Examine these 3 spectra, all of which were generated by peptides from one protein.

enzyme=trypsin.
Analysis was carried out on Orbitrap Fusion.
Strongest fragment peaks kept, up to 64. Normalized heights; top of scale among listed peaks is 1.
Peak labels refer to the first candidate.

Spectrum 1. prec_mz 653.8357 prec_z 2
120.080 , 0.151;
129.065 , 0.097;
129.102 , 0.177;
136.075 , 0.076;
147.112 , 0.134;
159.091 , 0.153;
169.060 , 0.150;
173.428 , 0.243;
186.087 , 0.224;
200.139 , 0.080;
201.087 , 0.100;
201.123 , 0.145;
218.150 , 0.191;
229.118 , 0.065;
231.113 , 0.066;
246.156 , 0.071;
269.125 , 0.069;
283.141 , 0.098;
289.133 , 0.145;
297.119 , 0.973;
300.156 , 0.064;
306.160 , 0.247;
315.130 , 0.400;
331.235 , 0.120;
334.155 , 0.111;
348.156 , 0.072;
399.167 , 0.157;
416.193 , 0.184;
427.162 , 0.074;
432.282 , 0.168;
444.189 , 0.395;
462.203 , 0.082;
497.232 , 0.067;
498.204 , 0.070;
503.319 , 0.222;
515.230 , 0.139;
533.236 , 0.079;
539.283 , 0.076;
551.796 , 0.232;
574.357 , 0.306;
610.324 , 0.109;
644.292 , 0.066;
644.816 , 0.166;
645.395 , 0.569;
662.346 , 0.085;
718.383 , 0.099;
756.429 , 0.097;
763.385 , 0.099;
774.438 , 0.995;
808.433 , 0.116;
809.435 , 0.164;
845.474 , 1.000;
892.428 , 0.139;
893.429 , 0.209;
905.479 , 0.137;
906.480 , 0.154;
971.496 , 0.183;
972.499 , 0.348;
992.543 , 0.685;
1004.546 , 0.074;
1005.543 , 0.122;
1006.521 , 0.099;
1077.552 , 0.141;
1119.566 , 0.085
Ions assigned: 147.11 y1 +K, 218.15 y2 +A, 331.24 y3 +I, 432.28 y4 +T, 503.32 y5 +A, 574.36 y6 +A, 645.40 y7 +A, 774.44 y8 +E, 845.47 y9 +A, 992.54 y10 +F, 315.13 b3 +EGQ, 462.20 b4 +F, 533.24 b5 +A, 129.10 y1-H2O, 200.14 y2-H2O, 201.12 y2-NH3, 756.43 y8-H2O, 551.80 y11-H2O++, 169.06 b2-H2O, 297.12 b3-H2O, 444.19 b4-H2O, 515.23 b5-H2O, 186.09 internal-GQ, 201.09 internal-AE, 348.16 internal-FAE, 120.08 imm. F
Interpretation: EGQFAEAAATIAK
Posterior probability: 0.99
Close rivals: n/a

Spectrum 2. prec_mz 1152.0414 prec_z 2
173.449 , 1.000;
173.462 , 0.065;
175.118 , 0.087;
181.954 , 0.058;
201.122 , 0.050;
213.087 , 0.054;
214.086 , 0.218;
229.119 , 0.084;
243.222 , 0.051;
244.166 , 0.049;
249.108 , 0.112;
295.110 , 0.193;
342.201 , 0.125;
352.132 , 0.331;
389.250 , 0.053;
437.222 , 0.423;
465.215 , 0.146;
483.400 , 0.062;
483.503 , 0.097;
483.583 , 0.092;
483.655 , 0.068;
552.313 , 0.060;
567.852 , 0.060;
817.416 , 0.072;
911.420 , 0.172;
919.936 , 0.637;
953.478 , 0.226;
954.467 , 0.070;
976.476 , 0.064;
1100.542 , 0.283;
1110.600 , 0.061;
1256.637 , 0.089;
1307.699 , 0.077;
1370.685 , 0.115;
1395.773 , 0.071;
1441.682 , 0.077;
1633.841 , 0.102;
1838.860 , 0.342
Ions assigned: 175.12 y1 +R, 389.25 y3 +LT, 552.31 y4 +Y, 953.48 y8, 1100.54 y9 +F, 1256.64 y11 +GV, 1838.86 y17, 919.94 y17++, 976.48 y18++ +I, 295.11 b2 +FM[+15.9949], 352.13 b3 +G, 465.22 b4 +I, 911.42 y17-NH3++, 437.22 a4
Interpretation: FM[+15.9949]GIPGENANGVFSANEYLTR
Posterior probability: 0.99
Close rivals: n/a

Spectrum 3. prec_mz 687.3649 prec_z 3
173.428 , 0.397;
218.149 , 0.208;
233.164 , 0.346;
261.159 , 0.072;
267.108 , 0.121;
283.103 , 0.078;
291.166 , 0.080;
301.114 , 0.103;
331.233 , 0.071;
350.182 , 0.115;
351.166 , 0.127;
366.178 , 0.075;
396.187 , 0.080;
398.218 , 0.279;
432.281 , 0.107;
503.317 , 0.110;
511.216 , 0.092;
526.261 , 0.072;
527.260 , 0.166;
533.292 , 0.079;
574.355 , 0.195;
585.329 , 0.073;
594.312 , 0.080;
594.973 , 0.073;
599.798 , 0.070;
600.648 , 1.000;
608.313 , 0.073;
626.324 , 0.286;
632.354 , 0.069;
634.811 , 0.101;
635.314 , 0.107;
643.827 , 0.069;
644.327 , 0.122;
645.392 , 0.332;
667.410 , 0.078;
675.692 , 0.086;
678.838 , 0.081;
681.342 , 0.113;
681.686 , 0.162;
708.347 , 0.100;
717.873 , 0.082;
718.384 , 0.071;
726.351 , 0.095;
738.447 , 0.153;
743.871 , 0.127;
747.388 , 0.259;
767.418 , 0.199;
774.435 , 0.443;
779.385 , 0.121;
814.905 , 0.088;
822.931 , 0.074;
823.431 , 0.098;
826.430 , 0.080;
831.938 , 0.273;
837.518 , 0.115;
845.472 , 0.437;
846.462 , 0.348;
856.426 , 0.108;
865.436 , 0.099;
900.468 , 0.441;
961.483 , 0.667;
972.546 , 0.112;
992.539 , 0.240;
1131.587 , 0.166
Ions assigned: 218.15 y2 +AK, 331.23 y3 +I, 432.28 y4 +T, 503.32 y5 +A, 574.36 y6 +A, 645.39 y7 +A, 774.44 y8 +E, 845.47 y9 +A, 992.54 y10 +F, 767.42 y15++, 831.94 y16++ +E, 900.47 y17++ +H, 600.65 y17+++, 261.16 b2 +FI, 398.22 b3 +H, 527.26 b4 +E, 626.32 b5 +V, 608.31 b10++, 643.83 b11++ +A, 708.35 b12++ +E, 743.87 b13++ +A, 779.39 b14++ +A, 814.91 b15++ +A, 865.44 b16++ +T, 822.93 y16-H2O++, 823.43 y16-NH3++, 526.26 b9-NH3++, 599.80 b10-NH3++, 635.31 b11-NH3++, 856.43 b16-H2O++, 233.16 a2, 681.69 parent-NH3+++, 267.11 internal-HE, 366.18 internal-HEV
Interpretation: FIHEVKEGQFAEAAATIAK
Posterior probability: 0.99
Close rivals: n/a

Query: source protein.
Glutamate synthase (NADPH), homotetrameric (gltA, C0CXS8, [Clostridium] asparagiforme).

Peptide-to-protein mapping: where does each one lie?
FIHEVKEGQFAEAAATIAK (61-79), EGQFAEAAATIAK (67-79), FMGIPGENANGVFSANEYLTR (241-261).

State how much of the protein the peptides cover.
In residues: 40 of 461, or 9%.